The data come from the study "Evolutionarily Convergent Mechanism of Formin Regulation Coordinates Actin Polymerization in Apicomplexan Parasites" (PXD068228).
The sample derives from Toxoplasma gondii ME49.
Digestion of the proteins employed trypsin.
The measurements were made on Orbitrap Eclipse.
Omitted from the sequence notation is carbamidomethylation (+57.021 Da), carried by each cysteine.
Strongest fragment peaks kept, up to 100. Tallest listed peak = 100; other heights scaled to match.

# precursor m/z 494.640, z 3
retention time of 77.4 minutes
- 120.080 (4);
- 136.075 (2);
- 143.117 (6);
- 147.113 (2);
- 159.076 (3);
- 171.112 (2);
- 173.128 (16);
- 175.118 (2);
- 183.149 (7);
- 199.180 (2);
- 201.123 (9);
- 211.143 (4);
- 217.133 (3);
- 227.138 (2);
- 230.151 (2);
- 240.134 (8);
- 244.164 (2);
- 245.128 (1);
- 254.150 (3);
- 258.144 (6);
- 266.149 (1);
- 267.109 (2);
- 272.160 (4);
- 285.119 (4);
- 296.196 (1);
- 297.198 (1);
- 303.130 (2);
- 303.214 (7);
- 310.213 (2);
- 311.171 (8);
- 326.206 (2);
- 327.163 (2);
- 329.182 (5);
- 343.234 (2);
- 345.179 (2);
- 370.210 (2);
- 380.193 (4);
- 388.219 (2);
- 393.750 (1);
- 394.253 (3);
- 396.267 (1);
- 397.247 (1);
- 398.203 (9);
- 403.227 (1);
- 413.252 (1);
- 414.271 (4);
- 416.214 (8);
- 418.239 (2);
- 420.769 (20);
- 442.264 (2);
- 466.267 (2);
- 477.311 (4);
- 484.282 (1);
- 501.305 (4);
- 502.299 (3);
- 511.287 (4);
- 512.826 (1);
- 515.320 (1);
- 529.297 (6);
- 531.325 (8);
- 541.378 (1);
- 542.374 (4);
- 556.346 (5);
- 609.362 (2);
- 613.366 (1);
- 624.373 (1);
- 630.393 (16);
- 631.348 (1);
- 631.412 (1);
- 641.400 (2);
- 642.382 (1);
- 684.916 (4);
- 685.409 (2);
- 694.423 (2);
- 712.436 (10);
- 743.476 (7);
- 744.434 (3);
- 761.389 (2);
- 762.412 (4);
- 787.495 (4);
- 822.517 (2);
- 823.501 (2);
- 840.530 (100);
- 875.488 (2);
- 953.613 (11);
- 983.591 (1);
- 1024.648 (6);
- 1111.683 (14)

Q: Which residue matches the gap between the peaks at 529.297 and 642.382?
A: The gap comes to 113.085. The residue that fits is leucine or isoleucine (L/I), residue mass 113.084.

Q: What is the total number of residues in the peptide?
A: A total of 14 residues.

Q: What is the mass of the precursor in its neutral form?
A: Taking the proton mass 1.00728 off the m/z and then multiplying by 3 gives 1480.898 Da.

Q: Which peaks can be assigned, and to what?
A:
- int. GI-CO, 143.117
- y1, 147.113
- int. SA, 159.076
- int. GI, 171.112
- a2, 173.128
- int. LP-CO, 183.149
- b2, 201.123
- int. LP, 211.143
- a3, 230.151
- b3-H2O, 240.134
- int. ISA-H2O, 254.150
- b3, 258.144
- int. ISA, 272.160
- y2, 303.214
- int. PIV, 310.213
- int. GISA, 329.182
- int. SGIS, 345.179
- y3, 418.239
- y7++, 420.769
- y8++, 477.311
- a6, 501.305
- b6-H2O, 511.287
- y9++, 512.826
- b6, 529.297
- y4, 531.325
- y10++, 556.346
- y5-NH3, 613.366
- b7-H2O, 624.373
- y5, 630.393
- y12++, 641.400
- b7, 642.382
- y13++, 684.916
- int. PIVLDR, 694.423
- y6, 743.476
- y7-H2O, 822.517
- y7-NH3, 823.501
- y7, 840.530
- y8, 953.613
- y9, 1024.648
- y10, 1111.683

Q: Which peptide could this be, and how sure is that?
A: ISGISALPIVLDRK
Confidence: near certain, 99%
Next best: nothing close

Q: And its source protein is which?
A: Trypsin domain-containing protein (TGME49_262920, S8F4S0), residues 936 to 949.